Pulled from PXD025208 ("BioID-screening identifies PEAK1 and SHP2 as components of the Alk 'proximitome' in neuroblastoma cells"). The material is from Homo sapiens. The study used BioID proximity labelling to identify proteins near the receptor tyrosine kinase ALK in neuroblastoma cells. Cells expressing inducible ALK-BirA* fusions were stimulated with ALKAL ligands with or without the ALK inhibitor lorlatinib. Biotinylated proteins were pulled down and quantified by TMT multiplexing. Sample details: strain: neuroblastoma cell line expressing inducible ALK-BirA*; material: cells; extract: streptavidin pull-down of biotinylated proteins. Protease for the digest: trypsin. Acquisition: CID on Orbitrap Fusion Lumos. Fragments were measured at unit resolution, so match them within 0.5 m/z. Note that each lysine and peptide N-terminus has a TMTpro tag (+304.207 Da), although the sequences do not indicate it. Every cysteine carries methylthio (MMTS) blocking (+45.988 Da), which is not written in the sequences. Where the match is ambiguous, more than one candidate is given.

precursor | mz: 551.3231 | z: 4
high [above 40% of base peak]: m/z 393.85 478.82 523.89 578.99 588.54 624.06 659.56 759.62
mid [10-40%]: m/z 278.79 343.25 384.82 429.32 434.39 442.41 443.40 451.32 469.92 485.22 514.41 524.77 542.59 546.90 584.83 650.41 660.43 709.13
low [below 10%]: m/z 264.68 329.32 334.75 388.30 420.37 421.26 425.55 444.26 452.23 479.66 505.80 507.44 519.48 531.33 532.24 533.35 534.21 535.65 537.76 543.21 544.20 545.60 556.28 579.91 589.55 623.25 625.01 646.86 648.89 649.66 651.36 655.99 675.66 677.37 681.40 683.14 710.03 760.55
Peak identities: 451.32 is y1 +K, 442.41 is y2^2 +K, 523.89 is y3^2 +Y, 588.54 is y4^2 +E, 624.06 is y5^2 +A, 659.56 is y6^2 +A, 709.13 is y7^2 +V, 759.62 is y8^2 +T, 556.28 is b2 +NH, 278.79 is b2^2, 343.25 is b3^2 +E, 393.85 is b4^2 +T, 478.82 is b6^2 +VA, 514.41 is b7^2 +A, 578.99 is b8^2 +E, 584.83 is b10^3 +YK, 650.41 is y6-H2O^2, 469.92 is b6-H2O^2, 546.90 is p-H2O^4, 452.23 is y1+i
First choice: NHETVAAEYKK
Certainty: very high, 99%
Mods: only the fixed ones; Precursor mass error: +0.3 ppm; Taxon: Homo sapiens; Observed mass: 2201.263 Da; Order not shown by the fragments: N1-H2